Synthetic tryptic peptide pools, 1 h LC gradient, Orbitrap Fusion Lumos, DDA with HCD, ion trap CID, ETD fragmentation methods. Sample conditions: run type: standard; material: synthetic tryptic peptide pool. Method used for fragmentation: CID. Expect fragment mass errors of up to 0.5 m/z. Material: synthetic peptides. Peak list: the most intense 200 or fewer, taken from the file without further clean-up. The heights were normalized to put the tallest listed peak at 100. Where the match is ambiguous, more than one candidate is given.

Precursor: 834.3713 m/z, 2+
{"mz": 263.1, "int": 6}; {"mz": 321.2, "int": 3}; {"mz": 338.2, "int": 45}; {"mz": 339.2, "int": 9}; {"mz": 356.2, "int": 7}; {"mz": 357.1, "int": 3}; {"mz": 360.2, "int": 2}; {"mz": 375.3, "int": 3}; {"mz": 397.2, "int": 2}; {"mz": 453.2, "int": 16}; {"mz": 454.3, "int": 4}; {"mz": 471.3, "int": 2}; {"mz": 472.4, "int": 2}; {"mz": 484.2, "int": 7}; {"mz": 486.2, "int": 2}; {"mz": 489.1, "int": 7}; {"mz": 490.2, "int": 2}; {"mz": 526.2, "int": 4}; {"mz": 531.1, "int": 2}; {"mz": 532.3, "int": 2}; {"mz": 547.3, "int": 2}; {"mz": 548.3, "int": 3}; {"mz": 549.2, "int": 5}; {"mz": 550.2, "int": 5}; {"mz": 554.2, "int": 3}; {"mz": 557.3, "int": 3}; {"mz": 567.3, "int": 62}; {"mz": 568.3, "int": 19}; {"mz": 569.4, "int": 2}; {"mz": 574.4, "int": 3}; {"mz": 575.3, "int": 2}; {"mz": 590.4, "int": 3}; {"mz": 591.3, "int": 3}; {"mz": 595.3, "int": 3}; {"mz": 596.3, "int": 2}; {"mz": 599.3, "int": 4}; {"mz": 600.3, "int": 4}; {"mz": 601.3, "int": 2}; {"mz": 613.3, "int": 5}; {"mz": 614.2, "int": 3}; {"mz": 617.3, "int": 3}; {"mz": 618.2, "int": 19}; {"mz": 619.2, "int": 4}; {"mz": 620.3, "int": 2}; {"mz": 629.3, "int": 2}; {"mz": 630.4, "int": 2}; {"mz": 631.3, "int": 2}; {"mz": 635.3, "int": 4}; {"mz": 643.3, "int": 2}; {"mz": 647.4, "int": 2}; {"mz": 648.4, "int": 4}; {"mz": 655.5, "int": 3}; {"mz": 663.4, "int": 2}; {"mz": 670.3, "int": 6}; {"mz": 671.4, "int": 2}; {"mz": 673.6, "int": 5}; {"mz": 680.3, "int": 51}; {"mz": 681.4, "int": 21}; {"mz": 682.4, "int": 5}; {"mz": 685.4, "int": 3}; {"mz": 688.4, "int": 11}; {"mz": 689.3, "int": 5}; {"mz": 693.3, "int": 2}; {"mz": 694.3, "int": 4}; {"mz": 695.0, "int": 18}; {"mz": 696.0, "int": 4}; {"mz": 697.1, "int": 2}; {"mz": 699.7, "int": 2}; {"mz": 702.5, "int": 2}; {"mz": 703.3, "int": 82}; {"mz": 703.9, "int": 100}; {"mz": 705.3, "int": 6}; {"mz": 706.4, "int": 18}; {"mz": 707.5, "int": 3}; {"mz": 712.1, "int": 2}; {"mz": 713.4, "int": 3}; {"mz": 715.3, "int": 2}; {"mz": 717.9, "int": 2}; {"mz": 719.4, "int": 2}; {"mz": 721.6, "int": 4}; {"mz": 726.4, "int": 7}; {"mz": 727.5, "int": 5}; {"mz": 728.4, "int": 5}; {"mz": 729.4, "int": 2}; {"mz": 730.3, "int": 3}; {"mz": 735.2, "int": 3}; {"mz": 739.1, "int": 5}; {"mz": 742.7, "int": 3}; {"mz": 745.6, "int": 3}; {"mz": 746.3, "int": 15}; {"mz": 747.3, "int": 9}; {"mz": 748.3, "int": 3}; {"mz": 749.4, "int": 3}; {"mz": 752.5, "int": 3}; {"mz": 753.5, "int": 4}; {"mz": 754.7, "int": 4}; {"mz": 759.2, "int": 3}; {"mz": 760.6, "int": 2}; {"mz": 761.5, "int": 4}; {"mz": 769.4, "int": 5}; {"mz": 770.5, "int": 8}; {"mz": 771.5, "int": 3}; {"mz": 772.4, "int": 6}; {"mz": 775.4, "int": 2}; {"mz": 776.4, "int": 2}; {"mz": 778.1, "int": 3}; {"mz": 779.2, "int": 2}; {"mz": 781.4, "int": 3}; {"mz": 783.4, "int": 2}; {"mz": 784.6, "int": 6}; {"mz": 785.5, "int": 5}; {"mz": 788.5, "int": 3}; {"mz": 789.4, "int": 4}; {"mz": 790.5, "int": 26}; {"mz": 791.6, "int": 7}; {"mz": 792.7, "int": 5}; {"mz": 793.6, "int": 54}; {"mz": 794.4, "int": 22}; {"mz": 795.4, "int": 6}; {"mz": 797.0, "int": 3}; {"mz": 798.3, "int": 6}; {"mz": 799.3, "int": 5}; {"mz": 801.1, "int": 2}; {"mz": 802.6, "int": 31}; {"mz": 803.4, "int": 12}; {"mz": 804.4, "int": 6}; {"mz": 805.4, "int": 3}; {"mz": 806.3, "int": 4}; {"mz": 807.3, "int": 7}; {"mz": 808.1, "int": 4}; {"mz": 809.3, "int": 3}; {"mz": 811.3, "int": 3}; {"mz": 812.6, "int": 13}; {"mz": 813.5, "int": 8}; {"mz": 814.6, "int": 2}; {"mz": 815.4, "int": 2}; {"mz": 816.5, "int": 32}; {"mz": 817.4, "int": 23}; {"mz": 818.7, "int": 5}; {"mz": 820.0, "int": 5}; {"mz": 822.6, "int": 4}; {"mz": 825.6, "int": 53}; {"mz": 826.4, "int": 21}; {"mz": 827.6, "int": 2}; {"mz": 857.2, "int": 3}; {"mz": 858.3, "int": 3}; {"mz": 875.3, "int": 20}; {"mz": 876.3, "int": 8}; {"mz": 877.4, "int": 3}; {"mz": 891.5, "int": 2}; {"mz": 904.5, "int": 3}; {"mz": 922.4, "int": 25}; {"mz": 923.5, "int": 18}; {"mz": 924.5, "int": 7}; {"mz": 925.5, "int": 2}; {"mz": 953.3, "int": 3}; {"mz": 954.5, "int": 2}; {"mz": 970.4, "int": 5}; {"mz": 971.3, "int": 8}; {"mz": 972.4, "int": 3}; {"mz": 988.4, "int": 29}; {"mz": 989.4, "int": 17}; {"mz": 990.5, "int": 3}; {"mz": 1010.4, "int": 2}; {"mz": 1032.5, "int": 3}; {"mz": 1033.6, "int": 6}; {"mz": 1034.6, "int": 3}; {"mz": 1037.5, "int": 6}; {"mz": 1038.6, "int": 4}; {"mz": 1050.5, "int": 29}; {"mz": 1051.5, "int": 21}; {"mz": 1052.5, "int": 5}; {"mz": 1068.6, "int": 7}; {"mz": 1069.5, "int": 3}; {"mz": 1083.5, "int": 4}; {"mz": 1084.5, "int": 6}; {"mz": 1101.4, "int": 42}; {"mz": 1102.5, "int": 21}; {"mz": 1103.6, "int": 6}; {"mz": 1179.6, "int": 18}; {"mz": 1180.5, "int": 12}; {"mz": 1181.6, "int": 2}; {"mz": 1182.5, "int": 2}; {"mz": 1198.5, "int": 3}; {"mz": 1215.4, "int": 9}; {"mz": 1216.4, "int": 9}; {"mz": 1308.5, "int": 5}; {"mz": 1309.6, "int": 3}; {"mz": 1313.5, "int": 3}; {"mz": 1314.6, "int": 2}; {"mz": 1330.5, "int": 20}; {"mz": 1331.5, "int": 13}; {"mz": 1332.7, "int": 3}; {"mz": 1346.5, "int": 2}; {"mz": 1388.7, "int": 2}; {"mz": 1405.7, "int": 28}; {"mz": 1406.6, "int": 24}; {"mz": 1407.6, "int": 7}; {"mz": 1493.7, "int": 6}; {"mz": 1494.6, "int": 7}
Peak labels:
703.3 → y11++
567.3 → y4
793.6 → y6
825.6 → precursor-H2O++
680.3 → y5
338.2 → y2
1101.4 → b9
1050.5 → y8
988.4 → b8
1405.7 → y11
922.4 → y7
1406.6 → y11 isotope
794.4 → y6 isotope
1102.5 → b9 isotope
1051.5 → y8 isotope
681.4 → y5 isotope
875.3 → b7
1330.5 → b11
568.3 → y4 isotope
618.2 → b5
1179.6 → y9
923.5 → y7 isotope
989.4 → b8 isotope
453.2 → y3
746.3 → b6
1331.5 → b11 isotope
1180.5 → y9 isotope
747.3 → b6 isotope
1215.4 → b10
876.3 → b7 isotope
489.1 → b4
263.1 → b2
970.4 → b8-H2O
550.2 → y4-NH3
549.2 → y4-H2O
1083.5 → b9-H2O
619.2 → b5 isotope
454.3 → y3 isotope
1198.5 → b10-NH3
904.5 → y7-H2O
360.2 → b3
490.2 → b4 isotope
775.4 → y6-H2O
1388.7 → y11-NH3
663.4 → y5-NH3
Match: M(+15.99)DPEEQELLNDYR
Probability: 99%
Other possibilities: none
Mods: oxidation on M1 | Intensity explained: 51% | Bond coverage: 10 of 12 | Neutral mass: 1666.728 Da | Order taken from the database: M1-D2, Y12-R13